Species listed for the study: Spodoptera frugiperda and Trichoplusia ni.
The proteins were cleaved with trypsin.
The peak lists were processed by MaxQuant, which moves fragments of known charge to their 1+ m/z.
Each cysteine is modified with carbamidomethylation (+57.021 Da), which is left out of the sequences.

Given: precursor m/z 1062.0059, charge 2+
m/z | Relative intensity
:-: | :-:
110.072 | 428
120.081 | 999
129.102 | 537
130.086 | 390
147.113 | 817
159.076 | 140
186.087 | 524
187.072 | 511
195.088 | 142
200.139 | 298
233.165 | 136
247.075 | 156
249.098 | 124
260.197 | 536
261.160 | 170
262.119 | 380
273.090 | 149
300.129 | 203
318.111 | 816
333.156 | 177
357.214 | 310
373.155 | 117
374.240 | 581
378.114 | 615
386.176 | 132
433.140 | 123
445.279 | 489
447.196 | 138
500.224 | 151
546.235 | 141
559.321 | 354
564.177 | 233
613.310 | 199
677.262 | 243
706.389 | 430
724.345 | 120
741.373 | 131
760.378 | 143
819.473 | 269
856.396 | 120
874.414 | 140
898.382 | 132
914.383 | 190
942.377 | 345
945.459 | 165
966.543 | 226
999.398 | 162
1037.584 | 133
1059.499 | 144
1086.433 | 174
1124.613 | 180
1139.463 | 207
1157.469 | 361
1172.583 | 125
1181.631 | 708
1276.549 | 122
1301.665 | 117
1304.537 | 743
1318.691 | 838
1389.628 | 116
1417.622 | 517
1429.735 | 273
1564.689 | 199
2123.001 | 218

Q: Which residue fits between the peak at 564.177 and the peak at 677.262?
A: Gap 113.085: leucine or isoleucine (L/I), residue mass 113.084.

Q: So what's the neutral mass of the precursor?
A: From (m/z − 1.00728) × 2 we get 2121.997 Da.

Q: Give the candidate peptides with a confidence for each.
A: GEMMDLQHGSAFLFNANIK
Match confidence: 99%
Also possible: nothing close

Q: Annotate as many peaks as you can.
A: 110.072 imm H | 120.081 imm F | 129.102 y1-H2O | 130.086 y1-NH3 | 147.113 y1 | 159.076 a2 | 186.087 NA internal | 187.072 b2 | 195.088 HG internal | 233.165 FL-CO internal | 247.075 MD internal | 260.197 y2 | 261.160 FL internal | 262.119 FN internal | 300.129 NAN internal | 318.111 b3 | 333.156 FNA internal | 357.214 y3-NH3 | 374.240 y3 | 378.114 MMD internal | 445.279 y4 | 447.196 FNAN internal | 559.321 y5 | 564.177 b5 | 677.262 b6 | 706.389 y6 | 819.473 y7 | 914.383 a8 | 942.377 b8 | 966.543 y8 | 999.398 b9 | 1037.584 y9 | 1086.433 b10 | 1124.613 y10 | 1139.463 b11-H2O | 1157.469 b11 | 1181.631 y11 | 1276.549 a12 | 1301.665 y12-NH3 | 1304.537 b12 | 1318.691 y12 | 1389.628 a13 | 1417.622 b13 | 1429.735 y13-NH3 | 1564.689 b14 | 2123.001 precursor